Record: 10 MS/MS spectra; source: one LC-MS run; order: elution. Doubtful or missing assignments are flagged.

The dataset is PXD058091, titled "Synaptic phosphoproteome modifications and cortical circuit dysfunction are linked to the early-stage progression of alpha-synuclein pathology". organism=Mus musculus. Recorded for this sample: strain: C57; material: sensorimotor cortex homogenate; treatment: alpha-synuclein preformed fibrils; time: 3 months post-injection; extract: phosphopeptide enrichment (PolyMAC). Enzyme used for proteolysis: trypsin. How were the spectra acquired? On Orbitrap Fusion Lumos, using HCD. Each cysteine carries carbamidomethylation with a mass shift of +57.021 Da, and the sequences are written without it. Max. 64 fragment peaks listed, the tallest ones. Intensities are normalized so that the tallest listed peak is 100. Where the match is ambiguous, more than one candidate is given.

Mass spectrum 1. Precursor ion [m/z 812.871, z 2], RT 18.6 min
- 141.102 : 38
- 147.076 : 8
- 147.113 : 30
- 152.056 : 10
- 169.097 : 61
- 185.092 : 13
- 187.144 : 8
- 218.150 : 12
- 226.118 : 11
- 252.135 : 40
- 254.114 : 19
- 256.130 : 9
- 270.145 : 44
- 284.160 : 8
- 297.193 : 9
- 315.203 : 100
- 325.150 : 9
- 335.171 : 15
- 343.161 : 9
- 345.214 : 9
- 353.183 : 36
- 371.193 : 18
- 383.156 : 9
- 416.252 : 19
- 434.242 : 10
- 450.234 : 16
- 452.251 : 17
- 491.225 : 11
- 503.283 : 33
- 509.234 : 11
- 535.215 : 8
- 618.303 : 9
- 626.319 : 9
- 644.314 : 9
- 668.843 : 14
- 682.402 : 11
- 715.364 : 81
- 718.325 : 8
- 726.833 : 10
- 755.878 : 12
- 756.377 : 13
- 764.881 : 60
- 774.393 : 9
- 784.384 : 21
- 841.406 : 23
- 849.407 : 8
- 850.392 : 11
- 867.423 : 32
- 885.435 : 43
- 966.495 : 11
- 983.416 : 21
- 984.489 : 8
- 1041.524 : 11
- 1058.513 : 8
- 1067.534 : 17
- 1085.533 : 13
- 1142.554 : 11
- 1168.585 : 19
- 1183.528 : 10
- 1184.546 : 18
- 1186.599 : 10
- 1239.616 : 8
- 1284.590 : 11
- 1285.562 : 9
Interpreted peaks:
715.364  y6
503.283  y4
147.113  y1
784.384  y7-98
1284.590  y11
1183.528  y10
1186.599  y11-98
618.303  y5
984.489  y9-98
Plausible peptides:
1. WPGTTSLS(+79.97)PDQVEK	0.85
2. WPGTTS(+79.97)LSPDQVEK	0.05
Positional isomers that this scan does not fully resolve.
Modifications: phosphorylation on S8 | Formula: C68H106N17O27P | Monoisotopic mass: 1623.7182 Da

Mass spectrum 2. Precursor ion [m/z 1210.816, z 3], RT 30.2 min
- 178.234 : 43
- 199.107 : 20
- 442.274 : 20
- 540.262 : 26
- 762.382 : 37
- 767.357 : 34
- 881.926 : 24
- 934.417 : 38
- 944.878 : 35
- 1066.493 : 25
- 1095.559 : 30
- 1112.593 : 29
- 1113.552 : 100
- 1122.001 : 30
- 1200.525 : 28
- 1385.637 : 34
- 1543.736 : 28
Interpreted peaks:
934.417  y8
762.382  y6
944.878  y16^2
1200.525  y10
199.107  b2
Plausible peptides:
1. TPT(+79.97)PLM(+15.99)ANDSTETSEAGEEEEDHEGDSENKER	0.30
2. TPTPLM(+15.99)ANDSTETS(+79.97)EAGEEEEDHEGDSENKER	0.10
3. TPTPLM(+15.99)ANDS(+79.97)TETSEAGEEEEDHEGDSENKER	0.10
4. TPTPLM(+15.99)ANDSTET(+79.97)SEAGEEEEDHEGDSENKER	0.05
Positional isomers that this scan does not fully resolve.

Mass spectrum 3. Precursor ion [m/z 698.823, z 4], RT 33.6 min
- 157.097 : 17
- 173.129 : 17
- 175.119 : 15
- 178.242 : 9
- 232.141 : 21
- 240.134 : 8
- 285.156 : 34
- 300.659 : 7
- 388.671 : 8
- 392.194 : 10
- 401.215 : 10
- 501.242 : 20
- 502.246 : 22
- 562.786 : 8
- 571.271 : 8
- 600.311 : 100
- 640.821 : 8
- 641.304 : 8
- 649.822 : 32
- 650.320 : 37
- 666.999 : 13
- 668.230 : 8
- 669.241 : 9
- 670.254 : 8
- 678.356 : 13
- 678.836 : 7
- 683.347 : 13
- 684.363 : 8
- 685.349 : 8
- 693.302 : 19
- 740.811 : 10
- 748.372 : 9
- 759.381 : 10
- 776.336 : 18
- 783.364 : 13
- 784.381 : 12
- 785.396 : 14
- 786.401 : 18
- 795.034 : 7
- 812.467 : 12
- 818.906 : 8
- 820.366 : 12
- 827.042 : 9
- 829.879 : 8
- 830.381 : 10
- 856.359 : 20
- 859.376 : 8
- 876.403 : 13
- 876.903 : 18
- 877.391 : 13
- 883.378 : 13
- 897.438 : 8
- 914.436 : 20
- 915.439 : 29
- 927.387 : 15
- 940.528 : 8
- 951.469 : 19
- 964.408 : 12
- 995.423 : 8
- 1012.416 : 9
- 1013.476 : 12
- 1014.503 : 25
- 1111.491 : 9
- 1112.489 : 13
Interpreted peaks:
951.469  y8
175.119  y1
785.396  b7
783.364  y6
392.194  y6^2
740.811  b13^2
748.372  b14-98^2
995.423  y17-18^2
Plausible peptides:
1. RNSSPRSPTNS(+79.97)SEIFTPAHEENVR	0.25
2. RNSSPRS(+79.97)PTNSSEIFTPAHEENVR	0.20
3. RNSSPRSPTNSS(+79.97)EIFTPAHEENVR	0.15
4. RNSS(+79.97)PRSPTNSSEIFTPAHEENVR	0.15
Positional isomers that this scan does not fully resolve.

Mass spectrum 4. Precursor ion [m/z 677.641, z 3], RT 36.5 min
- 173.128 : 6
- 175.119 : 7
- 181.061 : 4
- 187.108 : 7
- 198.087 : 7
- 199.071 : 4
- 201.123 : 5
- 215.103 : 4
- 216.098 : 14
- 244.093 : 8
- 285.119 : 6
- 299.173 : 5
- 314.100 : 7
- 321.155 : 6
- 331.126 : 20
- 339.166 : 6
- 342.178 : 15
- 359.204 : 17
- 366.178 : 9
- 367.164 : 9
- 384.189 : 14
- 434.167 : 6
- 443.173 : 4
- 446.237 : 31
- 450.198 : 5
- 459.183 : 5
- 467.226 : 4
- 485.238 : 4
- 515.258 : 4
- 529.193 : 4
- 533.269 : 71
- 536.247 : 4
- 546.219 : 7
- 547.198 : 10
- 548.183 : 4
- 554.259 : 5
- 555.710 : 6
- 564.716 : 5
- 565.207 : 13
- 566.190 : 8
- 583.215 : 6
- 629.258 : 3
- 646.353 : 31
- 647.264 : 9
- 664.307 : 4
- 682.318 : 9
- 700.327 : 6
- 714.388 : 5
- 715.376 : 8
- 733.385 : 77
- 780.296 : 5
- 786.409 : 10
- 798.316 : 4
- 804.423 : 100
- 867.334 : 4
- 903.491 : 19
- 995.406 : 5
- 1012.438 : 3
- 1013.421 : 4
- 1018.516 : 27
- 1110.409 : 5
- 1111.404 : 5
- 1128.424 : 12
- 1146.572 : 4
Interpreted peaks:
804.423  y8
733.385  y7
533.269  y5
446.237  y4
646.353  y6
1018.516  y10
331.126  internal SQD
903.491  y9
359.204  y3
342.178  y3-17
216.098  b2
384.189  b4-98
565.207  b5-18
1128.424  b10
786.409  y8-18
715.376  y7-18
244.093  internal QD
566.190  b5-17
198.087  b2-18
175.119  y1
187.108  internal DV-28
583.215  b5
700.327  b7-98
173.128  internal VT-28
285.119  b3-98
780.296  b7-18
1111.404  b10-17
1110.409  b10-18
201.123  internal VT
459.183  internal QSQD
485.238  b5-98
867.334  b8-18
1146.572  y11
515.258  y5-18
215.103  internal DV
199.071  b2-17
Plausible peptides:
1. QSS(+79.97)VTSQSQDVASLSSPSR	0.95
Modifications: phosphorylation on S3 | Formula: C77H132N25O37P | Monoisotopic mass: 2029.8954 Da

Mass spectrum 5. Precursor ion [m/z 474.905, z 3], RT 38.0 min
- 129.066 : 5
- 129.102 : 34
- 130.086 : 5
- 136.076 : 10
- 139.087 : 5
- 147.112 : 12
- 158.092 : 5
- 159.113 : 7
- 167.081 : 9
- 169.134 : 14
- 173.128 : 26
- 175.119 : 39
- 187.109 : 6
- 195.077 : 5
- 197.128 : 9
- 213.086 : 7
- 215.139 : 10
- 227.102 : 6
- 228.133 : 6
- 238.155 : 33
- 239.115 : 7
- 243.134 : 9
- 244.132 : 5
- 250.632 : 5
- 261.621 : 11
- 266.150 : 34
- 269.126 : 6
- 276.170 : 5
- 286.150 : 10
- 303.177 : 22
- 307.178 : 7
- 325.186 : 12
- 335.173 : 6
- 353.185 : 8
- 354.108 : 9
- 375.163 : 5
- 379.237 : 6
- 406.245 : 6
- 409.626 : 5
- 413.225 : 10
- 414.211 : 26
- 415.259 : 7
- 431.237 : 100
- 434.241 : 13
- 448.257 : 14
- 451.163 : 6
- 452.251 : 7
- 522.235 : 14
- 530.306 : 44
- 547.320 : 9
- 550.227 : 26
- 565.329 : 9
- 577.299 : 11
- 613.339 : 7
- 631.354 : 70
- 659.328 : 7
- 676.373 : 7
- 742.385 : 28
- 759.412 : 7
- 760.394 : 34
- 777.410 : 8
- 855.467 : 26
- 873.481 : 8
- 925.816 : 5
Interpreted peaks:
431.237  y3
631.354  y5
530.306  y4
175.119  y1
760.394  y6
742.385  y6-18
414.211  y3-17
855.467  y7-18
550.227  b5
303.177  y2
169.134  internal PV-28
522.235  a5
413.225  y3-18
286.150  y2-17
215.139  internal LE-28
243.134  internal LE
354.108  b3
565.329  b6-98
197.128  internal PV
353.185  b4-98
873.481  y7
159.113  a2
613.339  y5-18
452.251  b5-98
307.178  y5-18^2
451.163  b4
187.109  b2
228.133  internal VQ
158.092  y1-17
Plausible peptides:
1. VSS(+79.97)PVLETVQQR	0.90
2. VS(+79.97)SPVLETVQQR	0.05
Positional isomers that this scan does not fully resolve.
Modifications: phosphorylation on S3 | Formula: C57H100N17O23P | Monoisotopic mass: 1421.6916 Da

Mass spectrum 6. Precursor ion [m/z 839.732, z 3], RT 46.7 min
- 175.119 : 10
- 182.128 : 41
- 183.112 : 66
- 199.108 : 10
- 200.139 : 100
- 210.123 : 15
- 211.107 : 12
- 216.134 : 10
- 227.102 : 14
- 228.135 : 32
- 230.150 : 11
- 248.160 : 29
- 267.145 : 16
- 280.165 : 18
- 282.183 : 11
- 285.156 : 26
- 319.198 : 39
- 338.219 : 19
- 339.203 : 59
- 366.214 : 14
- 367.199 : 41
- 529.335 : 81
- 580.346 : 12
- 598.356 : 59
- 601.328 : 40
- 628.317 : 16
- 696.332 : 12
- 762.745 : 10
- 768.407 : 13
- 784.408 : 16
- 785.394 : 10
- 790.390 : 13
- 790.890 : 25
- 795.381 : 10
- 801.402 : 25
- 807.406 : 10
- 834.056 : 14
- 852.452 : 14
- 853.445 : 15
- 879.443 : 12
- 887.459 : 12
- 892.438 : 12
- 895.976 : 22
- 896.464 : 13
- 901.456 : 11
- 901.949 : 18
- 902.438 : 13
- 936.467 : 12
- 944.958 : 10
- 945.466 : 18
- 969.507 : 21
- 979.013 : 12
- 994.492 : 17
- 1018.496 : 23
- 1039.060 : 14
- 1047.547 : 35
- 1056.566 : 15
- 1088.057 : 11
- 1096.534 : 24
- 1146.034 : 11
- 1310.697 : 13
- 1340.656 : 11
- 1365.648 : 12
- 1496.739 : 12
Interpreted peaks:
200.139  a2
529.335  y5
598.356  y6-98
367.199  b4-17
319.198  y3
228.135  b2
248.160  y2
285.156  b3
1096.534  y21-98^2
1018.496  y19-98^2
945.466  y18-98^2 M+1
267.145  b3-18
210.123  b2-18
834.056  precursor-17^3
366.214  b4-18
1310.697  y13-98
768.407  b8-18
211.107  b2-17
696.332  y6
282.183  internal PLA
230.150  y2-18
944.958  y18-98^2
807.406  y7-17
Plausible peptides:
1. QVGVFSPARS(+79.97)PGTEEAKS(+79.97)PLATK	0.80
2. QVGVFS(+79.97)PARSPGTEEAKS(+79.97)PLATK	0.10
Positional isomers that this scan does not fully resolve.

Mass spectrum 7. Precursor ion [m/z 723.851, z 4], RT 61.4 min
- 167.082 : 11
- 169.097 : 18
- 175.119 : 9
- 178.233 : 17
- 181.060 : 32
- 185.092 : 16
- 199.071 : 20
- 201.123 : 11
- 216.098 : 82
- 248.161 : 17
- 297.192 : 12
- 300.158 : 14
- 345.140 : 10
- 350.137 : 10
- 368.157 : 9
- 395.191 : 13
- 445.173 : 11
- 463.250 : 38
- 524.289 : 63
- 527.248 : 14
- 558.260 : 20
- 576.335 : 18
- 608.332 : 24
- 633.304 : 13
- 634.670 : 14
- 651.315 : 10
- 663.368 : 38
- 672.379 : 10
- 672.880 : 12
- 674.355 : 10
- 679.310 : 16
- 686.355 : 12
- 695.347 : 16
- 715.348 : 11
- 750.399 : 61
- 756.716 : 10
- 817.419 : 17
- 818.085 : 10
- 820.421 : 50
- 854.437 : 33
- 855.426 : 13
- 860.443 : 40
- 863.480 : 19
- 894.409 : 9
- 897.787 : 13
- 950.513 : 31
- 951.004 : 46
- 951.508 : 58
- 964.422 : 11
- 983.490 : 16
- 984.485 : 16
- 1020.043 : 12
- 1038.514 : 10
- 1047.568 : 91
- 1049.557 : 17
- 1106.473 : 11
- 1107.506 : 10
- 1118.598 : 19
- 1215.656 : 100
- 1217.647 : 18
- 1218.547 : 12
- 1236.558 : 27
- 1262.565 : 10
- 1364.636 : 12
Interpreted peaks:
1215.656  y12
1047.568  y10
216.098  b2
524.289  y10^2
750.399  y7
951.508  y18^2 M+1
951.004  y18^2
463.250  y4
663.368  y6
950.513  y9
608.332  y12^2
558.260  internal PSEML
199.071  b2-17
863.480  y8
1118.598  y11
576.335  y5
169.097  internal PA
248.161  y2
185.092  internal PS
527.248  b5-98
686.355  internal PSEMLK
1364.636  b25-18^2
297.192  internal KPA
672.880  y13^2 M+1
445.173  internal PSEM
201.123  internal SI
167.082  internal PS-18
672.379  y13^2
756.716  y21^3
345.140  b3
368.157  internal TEH
Plausible peptides:
1. SQES(+79.97)LTEHPSEMLKPAPSISSISQTK	0.80
2. SQESLT(+79.97)EHPSEMLKPAPSISSISQTK	0.15
Positional isomers that this scan does not fully resolve.

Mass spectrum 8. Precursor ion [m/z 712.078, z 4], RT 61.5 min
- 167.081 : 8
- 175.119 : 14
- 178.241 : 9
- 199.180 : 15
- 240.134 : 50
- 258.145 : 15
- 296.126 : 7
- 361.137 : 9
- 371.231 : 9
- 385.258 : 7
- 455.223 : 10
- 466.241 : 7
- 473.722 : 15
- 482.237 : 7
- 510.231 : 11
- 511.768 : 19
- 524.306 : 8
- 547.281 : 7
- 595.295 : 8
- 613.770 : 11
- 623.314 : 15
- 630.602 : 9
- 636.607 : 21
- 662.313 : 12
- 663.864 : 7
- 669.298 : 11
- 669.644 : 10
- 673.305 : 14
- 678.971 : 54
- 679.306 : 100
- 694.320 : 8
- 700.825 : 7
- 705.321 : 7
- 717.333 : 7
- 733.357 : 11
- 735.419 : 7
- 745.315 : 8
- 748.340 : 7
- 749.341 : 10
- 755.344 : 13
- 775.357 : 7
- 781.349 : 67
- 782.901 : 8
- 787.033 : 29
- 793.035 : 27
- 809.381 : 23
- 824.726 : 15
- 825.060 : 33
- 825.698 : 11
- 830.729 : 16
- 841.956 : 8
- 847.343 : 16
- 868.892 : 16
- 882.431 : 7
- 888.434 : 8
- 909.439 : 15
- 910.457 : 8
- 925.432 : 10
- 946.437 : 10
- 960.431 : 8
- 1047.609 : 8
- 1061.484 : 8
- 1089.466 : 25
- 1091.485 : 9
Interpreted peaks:
781.349  y7
240.134  b3-18
511.768  y9^2
258.145  b3
909.439  y8
175.119  y1
825.698  y23^3
455.223  y8^2
371.231  b4
1061.484  b21^2
705.321  y13-17^2
748.340  y14-98^2
466.241  y4
Plausible peptides:
1. GSIILDSGHLSTAS(+79.97)SSDDLKGEEGSFR	0.30
2. GSIILDSGHLSTASS(+79.97)SDDLKGEEGSFR	0.25
3. GSIILDSGHLSTASSS(+79.97)DDLKGEEGSFR	0.20
4. GSIILDSGHLS(+79.97)TASSSDDLKGEEGSFR	0.05
Positional isomers that this scan does not fully resolve.

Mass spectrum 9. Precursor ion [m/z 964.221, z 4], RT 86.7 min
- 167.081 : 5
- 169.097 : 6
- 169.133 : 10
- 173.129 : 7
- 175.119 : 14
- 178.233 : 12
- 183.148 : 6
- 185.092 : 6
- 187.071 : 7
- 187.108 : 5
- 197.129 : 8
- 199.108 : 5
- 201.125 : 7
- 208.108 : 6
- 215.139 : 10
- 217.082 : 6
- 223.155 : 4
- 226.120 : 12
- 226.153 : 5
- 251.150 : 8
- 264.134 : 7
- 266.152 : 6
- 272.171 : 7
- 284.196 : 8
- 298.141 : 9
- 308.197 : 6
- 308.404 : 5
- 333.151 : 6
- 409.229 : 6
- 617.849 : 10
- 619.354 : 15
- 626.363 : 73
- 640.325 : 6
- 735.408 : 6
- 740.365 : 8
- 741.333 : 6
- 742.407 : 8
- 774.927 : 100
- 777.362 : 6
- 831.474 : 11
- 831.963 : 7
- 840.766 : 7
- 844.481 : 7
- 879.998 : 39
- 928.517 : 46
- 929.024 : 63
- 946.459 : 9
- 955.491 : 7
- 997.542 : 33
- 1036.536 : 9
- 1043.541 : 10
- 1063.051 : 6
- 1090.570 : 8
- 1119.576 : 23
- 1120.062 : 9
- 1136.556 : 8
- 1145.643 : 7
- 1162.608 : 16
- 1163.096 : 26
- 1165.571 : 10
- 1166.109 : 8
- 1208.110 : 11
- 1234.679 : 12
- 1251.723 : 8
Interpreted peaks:
774.927  y15^2
626.363  y12^2
929.024  y18^2 M+1
928.517  y18^2
879.998  y17^2
619.354  y18^3
175.119  y1
1234.679  y12-17
831.474  y16^2
1208.110  y24-98^2
617.849  y12-17^2
169.133  internal PV-28
215.139  internal TL
298.141  internal PAE
740.365  b8-17
1251.723  y12
197.129  internal PV
284.196  b3
201.125  internal LS
844.481  y8
173.129  internal LS-28
187.071  internal GE
185.092  internal PS
308.197  internal PPL
169.097  internal PA
187.108  internal VS
167.081  internal PS-18
Plausible peptides:
1. GLLSQNGSFGPSPVSGGECS(+79.97)PPLPAEPPGRPLSATLSR	0.35
2. GLLSQNGSFGPSPVS(+79.97)GGECSPPLPAEPPGRPLSATLSR	0.10
3. GLLSQNGSFGPS(+79.97)PVSGGECSPPLPAEPPGRPLSATLSR	0.10
Positional isomers that this scan does not fully resolve.

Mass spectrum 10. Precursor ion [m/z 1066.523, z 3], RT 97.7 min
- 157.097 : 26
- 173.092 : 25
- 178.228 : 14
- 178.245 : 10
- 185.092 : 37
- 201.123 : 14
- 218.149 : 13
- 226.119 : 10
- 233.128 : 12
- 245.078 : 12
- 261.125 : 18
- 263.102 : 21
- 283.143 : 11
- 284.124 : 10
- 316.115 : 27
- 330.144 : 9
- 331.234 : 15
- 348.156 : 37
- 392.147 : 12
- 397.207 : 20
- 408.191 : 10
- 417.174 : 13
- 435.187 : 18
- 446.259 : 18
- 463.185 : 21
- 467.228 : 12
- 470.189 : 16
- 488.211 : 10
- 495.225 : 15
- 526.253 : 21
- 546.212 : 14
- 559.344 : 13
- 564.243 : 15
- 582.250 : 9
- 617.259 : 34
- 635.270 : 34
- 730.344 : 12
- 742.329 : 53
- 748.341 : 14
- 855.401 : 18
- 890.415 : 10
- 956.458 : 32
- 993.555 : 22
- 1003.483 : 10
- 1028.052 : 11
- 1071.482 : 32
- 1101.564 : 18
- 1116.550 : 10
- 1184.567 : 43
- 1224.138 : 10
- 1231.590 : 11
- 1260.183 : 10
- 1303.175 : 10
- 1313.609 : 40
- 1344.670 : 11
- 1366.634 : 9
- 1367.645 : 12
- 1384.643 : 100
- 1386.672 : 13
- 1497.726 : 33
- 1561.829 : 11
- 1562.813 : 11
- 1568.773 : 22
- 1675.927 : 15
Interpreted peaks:
348.156  b3
185.092  b2
157.097  a2
993.555  y18^2
446.259  y4
495.225  b4
331.234  y3
564.243  b5-18
201.123  y2-17
559.344  y5
218.149  y2
1367.645  b25-18^2
467.228  a4
1028.052  y19-98^2
1561.829  y14
408.191  internal PYF
1303.175  y25-98^2
1224.138  y23-98^2
582.250  b5
330.144  b3-18
Plausible peptides:
1. SPYFSASSAFS(+79.97)PTILSSDKETIEIIDLAK	0.80
Probable co-eluting peptide: TAFDEAIAELDTLSEESYK (2+), giving b2 173.092, y3 397.207, b4 435.187, y4 526.253, b6 635.270, y6 742.329, y8 956.458, y9 1071.482, y10 1184.567, y11 1313.609, y12 1384.643, y13 1497.726, y14 1568.773